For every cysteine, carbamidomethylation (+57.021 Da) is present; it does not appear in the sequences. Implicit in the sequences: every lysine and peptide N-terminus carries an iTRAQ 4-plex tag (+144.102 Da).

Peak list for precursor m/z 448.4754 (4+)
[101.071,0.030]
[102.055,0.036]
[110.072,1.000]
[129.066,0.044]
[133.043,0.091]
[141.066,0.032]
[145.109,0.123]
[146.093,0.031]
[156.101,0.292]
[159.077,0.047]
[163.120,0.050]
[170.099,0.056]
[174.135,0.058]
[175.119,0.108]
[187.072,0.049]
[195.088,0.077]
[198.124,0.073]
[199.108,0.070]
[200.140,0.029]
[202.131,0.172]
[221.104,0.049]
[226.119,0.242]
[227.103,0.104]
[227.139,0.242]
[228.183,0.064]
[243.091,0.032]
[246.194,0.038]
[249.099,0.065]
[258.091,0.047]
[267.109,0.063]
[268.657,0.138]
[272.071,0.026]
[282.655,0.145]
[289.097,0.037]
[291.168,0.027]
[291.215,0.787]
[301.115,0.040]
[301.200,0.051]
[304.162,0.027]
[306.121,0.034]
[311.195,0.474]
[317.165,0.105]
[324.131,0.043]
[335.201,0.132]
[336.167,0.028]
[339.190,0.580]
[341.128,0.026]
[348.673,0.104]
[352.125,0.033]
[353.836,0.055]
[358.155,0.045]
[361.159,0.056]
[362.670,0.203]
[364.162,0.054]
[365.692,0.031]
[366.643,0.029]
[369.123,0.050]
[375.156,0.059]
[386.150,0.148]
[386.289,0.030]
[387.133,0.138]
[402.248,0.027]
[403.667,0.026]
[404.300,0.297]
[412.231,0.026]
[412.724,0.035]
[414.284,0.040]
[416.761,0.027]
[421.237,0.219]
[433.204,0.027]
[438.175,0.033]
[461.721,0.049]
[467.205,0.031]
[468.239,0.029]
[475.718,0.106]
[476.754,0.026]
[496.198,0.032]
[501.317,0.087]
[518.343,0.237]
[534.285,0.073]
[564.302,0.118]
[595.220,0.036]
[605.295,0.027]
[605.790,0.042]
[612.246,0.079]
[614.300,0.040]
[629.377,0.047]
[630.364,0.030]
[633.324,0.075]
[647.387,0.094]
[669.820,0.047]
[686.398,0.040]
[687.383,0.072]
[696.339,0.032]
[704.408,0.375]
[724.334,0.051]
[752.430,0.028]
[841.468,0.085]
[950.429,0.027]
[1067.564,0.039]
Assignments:
* 291.215 = y1
* 404.300 = y2
* 518.343 = y3
* 647.387 = y4
* 704.408 = y5
* 841.468 = y6
* 421.237 = y6++
* 1067.564 = y8
* 534.285 = y8++
* 614.300 = y9++
* 202.131 = b1
* 339.190 = b2
* 170.099 = b2++
* 564.302 = b4
* 282.655 = b4++
* 724.334 = b5
* 362.670 = b5++
* 950.429 = b7
* 475.718 = b7++
* 386.289 = y2-H2O
* 501.317 = y3-NH3
* 629.377 = y4-H2O
* 630.364 = y4-NH3
* 686.398 = y5-H2O
* 687.383 = y5-NH3
* 412.231 = y6-H2O++
* 412.724 = y6-NH3++
* 476.754 = y7-H2O++
* 605.295 = y9-H2O++
* 605.790 = y9-NH3++
* 669.820 = y10-NH3++
* 467.205 = b7-NH3++
* 174.135 = a1
* 311.195 = a2
* 696.339 = a5
* 159.077 = internal GE-CO
* 187.072 = internal GE
* 195.088 = internal HG
* 198.124 = internal PQ-CO
* 199.108 = internal PE-CO
* 226.119 = internal PQ
* 227.103 = internal PE
* 249.099 = internal EH-H2O
* 258.091 = internal CP
* 267.109 = internal EH
* 289.097 = internal QC
* 301.115 = internal GEN
* 306.121 = internal EHG-H2O
* 324.131 = internal EHG
* 364.162 = internal PEH
* 369.123 = internal CPE-H2O
* 386.150 = internal PQC
* 387.133 = internal CPE
* 438.175 = internal HGEN
* 612.246 = internal PQCPE
* 101.071 = Q immonium
* 102.055 = E immonium
* 110.072 = H immonium
* 133.043 = C(cam) immonium
* 145.109 = intact tag
Best match: GHPQCPEHGENLK - secure, 99%
Molecular formula: C70[13C]6H119N23[15N]2O23S
Bond coverage: 10 of 12
Source protein: E3 ubiquitin-protein ligase TRIM69 (Trim69, Q80X56)
Location: 112-124

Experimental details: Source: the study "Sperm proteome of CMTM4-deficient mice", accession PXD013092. Species sampled: Mus musculus. Experimental condition: material: sperm; itraq mix: Cmtm4 knockout and wild type. Protease for the digest: trypsin. Measured on Q Exactive.